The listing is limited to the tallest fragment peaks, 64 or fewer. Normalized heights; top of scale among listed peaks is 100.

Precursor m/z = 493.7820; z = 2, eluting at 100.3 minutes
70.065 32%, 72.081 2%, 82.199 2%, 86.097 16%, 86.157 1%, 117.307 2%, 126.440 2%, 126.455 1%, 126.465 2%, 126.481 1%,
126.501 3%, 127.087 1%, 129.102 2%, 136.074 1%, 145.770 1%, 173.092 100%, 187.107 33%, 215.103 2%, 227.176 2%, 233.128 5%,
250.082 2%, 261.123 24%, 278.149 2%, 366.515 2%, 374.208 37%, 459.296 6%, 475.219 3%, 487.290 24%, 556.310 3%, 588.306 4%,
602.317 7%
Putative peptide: DVPYLLIPG (prob. 95%)
Molecular formula: C48H75N9O13
Calculated monoisotopic mass: 985.5484 Da
Precursor mass error: +1.0 ppm
Intensity explained: 88%
Bond coverage: 4 of 8
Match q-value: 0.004
Source protein: Delta(14)-sterol reductase (SMACR_01125, A0A8S8ZP28)
Residues: 364-372
Protein's organism: Sordaria macrospora
Measured neutral mass: 985.549 Da
Cleavage: one end was not made by the enzyme
Matched peaks:
70.065 32% [P immonium], 72.081 2% [V immonium], 82.199 2% [?], 86.097 16% [L/I immonium], 86.157 1% [?], 117.307 2% [?], 126.440 2% [?], 126.455 1% [?], 126.465 2% [?], 126.481 1% [?],
126.501 3% [?], 127.087 1% [?], 129.102 2% [?], 136.074 1% [Y immonium], 145.770 1% [?], 173.092 100% [y2], 187.107 33% [a2], 215.103 2% [b2], 227.176 2% [internal LL], 233.128 5% [internal PY-CO],
250.082 2% [?], 261.123 24% [internal PY], 278.149 2% [?], 366.515 2% [?], 374.208 37% [internal PYL], 459.296 6% [?], 475.219 3% [b4], 487.290 24% [internal PYLL], 556.310 3% [?], 588.306 4% [b5],
602.317 7% [?]

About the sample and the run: The sample was prepared from Sordaria macrospora. Recorded for this sample: strain: R19027 (wild type); genotype: wild type; genome: PRJNA391581; material: mycelium; time: 7 days; medium: BMM liquid medium; method: trypsin digestion, pH 8. Digestion enzyme: trypsin.